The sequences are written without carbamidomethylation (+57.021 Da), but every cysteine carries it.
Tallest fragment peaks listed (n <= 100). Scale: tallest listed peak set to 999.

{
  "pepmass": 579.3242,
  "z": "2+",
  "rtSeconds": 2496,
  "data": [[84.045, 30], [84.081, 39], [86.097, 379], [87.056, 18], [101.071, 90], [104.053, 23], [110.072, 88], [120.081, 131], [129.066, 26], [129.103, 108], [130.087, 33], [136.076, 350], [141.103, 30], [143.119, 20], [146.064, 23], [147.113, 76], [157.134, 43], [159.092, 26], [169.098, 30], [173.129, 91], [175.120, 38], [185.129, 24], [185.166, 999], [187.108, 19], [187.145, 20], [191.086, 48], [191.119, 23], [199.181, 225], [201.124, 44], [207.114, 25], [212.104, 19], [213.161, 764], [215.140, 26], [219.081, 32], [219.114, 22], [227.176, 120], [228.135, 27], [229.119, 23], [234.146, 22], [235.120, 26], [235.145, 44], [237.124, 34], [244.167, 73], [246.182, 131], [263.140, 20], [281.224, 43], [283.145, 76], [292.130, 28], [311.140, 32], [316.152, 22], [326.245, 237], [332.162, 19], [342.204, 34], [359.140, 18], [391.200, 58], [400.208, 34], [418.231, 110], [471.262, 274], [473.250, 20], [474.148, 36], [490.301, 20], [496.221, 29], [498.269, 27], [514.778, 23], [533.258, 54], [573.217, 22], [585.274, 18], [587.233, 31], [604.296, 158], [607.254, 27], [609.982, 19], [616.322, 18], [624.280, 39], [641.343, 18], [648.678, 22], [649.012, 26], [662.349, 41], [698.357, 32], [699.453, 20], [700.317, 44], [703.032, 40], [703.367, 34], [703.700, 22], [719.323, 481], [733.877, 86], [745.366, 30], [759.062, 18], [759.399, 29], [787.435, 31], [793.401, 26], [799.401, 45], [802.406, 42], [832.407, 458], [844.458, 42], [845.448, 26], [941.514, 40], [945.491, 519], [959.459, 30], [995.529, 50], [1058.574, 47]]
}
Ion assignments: 147.113 (y1) | 246.182 (y2) | 418.231 (y4) | 533.258 (y5) | 604.296 (y6) | 719.323 (y7) | 832.407 (y8) | 945.491 (y9) | 473.250 (y9^2) | 1058.574 (y10) | 213.161 (b2) | 326.245 (b3) | 129.103 (y1-H2O) | 130.087 (y1-NH3) | 185.166 (a2) | 199.181 (int LL-CO) | 201.124 (int LD-CO) | 227.176 (int LL) | 229.119 (int LD) | 342.204 (int LLD) | 84.081 (imm(K-NH3)) | 86.097 (imm(L/I))
Match: VLLLDADGDVK (near certain)
Molecular formula: C51H88N12O18
Calculated mass: 1156.6340 Da
Mass error: -0.1 ppm
Share of listed intensity explained: 61%
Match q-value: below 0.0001
Neutral mass: 1156.634 Da

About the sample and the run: Experimental condition: organism: mouse cecal microbiota; treatment: 100% U-13C glucose labelling; medium: deoxygenated M9 medium with 0.3 g/L sodium thioglycolate; setting: anaerobic incubation. Proteolytic enzyme: trypsin. Instrument: Orbitrap Fusion Lumos, HCD.